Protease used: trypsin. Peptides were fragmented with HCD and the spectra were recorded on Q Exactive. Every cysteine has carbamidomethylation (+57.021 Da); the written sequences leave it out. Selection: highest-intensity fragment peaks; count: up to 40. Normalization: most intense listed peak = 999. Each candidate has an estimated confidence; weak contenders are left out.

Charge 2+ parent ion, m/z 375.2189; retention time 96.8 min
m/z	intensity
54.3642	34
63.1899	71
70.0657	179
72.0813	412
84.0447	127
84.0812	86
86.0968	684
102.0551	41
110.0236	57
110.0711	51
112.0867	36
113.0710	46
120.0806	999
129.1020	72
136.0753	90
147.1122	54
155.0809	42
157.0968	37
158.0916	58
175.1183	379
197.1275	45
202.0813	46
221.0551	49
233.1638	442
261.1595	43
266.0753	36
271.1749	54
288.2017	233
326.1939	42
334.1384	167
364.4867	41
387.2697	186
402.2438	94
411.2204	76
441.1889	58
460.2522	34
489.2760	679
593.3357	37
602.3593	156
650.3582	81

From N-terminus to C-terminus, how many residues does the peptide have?
It has 7 residues.

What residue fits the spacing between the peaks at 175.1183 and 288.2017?
Observed 113.0834, residue mass 113.0841, matched to leucine or isoleucine (L/I).

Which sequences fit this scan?
VGSAFLR
Estimated confidence: 95%

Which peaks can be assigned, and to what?
72.0813 -> immonium V, 86.0968 -> immonium L/I, 112.0867 -> immonium R-NH3, 120.0806 -> immonium F, 129.1020 -> a2, 157.0968 -> b2, 158.0916 -> y1-NH3, 175.1183 -> y1, 233.1638 -> internal-FL-CO, 261.1595 -> internal-FL, 271.1749 -> y2-NH3, 288.2017 -> y2, 489.2760 -> y4-NH3, 593.3357 -> y5, 650.3582 -> y6

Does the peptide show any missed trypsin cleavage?
It has none.

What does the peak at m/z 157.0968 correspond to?
The peak at m/z 157.0968 is b2: the first 2 residues (VG), charge 1+.

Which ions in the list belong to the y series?
y1, y2, y5 and y6.

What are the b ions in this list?
b2.